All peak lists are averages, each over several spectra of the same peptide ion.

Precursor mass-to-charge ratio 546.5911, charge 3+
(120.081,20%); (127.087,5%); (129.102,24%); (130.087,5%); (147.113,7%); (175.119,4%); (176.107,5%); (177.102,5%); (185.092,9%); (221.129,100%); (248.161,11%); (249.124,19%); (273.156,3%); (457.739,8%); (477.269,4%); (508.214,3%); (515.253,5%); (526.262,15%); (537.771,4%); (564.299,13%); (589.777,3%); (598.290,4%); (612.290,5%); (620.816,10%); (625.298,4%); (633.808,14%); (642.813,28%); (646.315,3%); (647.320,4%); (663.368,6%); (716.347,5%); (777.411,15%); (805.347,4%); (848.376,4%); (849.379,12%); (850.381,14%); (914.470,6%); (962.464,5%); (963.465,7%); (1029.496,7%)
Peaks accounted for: 147.113 -> y1, 248.161 -> y2, 477.269 -> y4, 564.299 -> y5, 663.368 -> y6, 777.411 -> y7, 914.470 -> y8, 457.739 -> y8++, 1029.496 -> y9, 515.253 -> y9++, 249.124 -> b2, 129.102 -> y1-H2O, 130.087 -> y1-NH3, 221.129 -> a2, 120.081 -> immonium F
Ranking:
#1 TFATM(cam)DHNVSTQTK, 95%
Modifications: carbamidomethylation on M5; Chemical formula: C68H108N20O25S; Explained intensity: 58%; Cleavages seen: 9 of 13; Protein's organism: Escherichia coli; Order not shown by the fragments: T1-F2, A3-M5, T11-Q12

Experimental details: The sample comes from Escherichia coli. Precursors were fragmented using HCD.